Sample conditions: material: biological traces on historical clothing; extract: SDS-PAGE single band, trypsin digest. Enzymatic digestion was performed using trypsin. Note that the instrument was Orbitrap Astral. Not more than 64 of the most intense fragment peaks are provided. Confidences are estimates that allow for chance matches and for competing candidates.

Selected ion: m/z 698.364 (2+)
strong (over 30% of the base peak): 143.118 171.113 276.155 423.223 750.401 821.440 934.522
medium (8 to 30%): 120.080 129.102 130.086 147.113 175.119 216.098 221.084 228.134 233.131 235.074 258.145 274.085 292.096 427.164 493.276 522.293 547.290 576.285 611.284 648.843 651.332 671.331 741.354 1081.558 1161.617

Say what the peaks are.
y7 = 821.440 | a2 = 143.118 | b2 = 171.113 | y3 = 423.223 | y8 = 934.522 | y2 = 276.155 | y6 = 750.401 | GSM(ox) internal = 292.096 | y5 = 651.332 | y1 = 147.113 | y1-18 = 129.102 | y4 = 522.293 | y11-64 = 1161.617 | y9 = 1081.558 | y2-18 = 258.145 | b3 = 228.134 | imm F = 120.080 | SM(ox) internal = 235.074 | y10-17^2 = 576.285 | GSM(ox)-18 internal = 274.085 | y1-17 = 130.086

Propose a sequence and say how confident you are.
GLGSM(ox)IAVEVFEK
Chance of being right: 99%
Close rivals: -

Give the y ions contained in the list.
y1, y2, y3, y4, y5, y6, y7, y8 and y9.

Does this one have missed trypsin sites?
No site was missed.

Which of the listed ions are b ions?
b2 and b3.